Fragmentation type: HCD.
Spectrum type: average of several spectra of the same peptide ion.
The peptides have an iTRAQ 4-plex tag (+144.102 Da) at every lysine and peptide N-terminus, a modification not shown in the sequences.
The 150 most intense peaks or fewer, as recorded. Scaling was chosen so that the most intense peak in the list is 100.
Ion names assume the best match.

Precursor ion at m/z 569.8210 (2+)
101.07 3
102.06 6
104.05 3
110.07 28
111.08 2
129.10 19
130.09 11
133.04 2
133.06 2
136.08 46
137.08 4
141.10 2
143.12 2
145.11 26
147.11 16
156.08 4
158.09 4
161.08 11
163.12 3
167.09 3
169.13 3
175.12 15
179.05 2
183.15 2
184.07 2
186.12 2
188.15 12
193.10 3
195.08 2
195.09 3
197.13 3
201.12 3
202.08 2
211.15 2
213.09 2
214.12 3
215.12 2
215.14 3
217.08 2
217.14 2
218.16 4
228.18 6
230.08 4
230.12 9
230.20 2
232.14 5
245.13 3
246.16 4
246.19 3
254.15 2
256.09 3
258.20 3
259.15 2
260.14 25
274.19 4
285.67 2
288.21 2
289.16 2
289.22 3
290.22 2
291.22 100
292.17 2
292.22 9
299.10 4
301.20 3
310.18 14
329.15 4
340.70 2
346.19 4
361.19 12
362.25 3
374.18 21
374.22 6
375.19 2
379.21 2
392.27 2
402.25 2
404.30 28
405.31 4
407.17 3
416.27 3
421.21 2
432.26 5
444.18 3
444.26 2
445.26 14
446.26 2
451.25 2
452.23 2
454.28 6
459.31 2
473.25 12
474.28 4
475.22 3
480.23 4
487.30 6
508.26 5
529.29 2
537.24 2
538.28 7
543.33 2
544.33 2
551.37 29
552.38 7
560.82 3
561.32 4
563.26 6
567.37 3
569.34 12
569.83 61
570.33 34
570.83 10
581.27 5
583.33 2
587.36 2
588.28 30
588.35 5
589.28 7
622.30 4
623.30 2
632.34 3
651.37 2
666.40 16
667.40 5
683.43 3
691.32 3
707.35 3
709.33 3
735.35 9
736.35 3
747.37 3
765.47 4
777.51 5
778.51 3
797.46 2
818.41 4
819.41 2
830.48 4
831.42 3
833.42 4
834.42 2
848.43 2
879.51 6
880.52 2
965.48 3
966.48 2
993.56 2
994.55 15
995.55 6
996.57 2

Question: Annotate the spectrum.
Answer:
y1: 291.22
y2: 404.30
y3: 551.37
y4: 666.40
y5: 765.47
y6: 879.51
b1: 260.14
b2: 374.18
b3: 473.25
b4: 588.28
b5: 735.35
b6: 848.43
y1-NH3: 274.19
a1: 232.14
a2: 346.19
a3: 445.26
a5: 707.35
parent-H2O++: 560.82
parent-NH3++: 561.32
parent++: 569.83
internal NV-CO: 186.12
internal NV: 214.12
internal NVD: 329.15
tag ion: 145.11
y1 isotope: 292.22
b2 isotope: 375.19
y2 isotope: 405.31
a3 isotope: 446.26
y3 isotope: 552.38
parent++ isotope: 570.33
parent++ 2nd isotope: 570.83
b4 isotope: 589.28
y4 isotope: 667.40
b5 isotope: 736.35
y6 isotope: 880.52

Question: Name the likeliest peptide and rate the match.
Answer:
1. DNVDFIK [high]

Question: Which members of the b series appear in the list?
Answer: b1, b2, b3, b4, b5 and b6.